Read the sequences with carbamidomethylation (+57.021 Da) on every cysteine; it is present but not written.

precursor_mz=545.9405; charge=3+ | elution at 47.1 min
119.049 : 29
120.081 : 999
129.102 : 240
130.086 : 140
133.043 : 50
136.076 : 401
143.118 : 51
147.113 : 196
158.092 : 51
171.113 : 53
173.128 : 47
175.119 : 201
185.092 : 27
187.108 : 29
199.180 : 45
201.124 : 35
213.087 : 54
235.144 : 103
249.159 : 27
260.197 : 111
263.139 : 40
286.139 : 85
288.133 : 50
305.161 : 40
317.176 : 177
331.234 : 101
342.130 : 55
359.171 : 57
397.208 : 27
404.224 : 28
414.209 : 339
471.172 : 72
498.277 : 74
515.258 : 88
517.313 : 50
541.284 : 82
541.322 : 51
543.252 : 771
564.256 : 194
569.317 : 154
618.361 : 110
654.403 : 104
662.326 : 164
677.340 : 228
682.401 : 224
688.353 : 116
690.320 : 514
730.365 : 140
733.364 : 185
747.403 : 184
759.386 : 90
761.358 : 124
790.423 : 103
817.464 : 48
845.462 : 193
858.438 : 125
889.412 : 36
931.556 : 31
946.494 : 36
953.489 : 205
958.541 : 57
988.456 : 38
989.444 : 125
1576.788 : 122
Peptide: RAADEFAQETWAIK (0.99)
Chemical formula: C73H110N20O23; Monoisotopic mass: 1634.8053 Da; Share of listed intensity explained: 53%; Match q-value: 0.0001; Protein match: SmIrV1 protein (Q04702); Species: Schistosoma mansoni; Stretches of unproven order: R1-D4
Peaks accounted for: imm F (120.081); y1-H2O (129.102); y1-NH3 (130.086); y1 (147.113); y2 (260.197); internal TW (288.133); y3 (331.234); internal TWA (359.171); b4 (414.209); a5 (515.258); y4 (517.313); b5 (543.252); y5 (618.361); a6 (662.326); b6 (690.320); a7 (733.364); y6 (747.403); b7 (761.358); y7-NH3 (858.438); b8 (889.412); y8 (946.494)
Probably mixed in: RVNQAIYLLCTGAR, charge 3, m/z 545.63; its peaks: y1 (175.119); y4 (404.224); b4 (498.277); y5 (564.256); b5 (569.317); y6 (677.340); b6 (682.401); y7 (790.423); b7 (845.462); y8 (953.489); b8 (958.541)

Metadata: The sample was taken from Schistosoma mansoni. Peptides were generated by digestion with trypsin.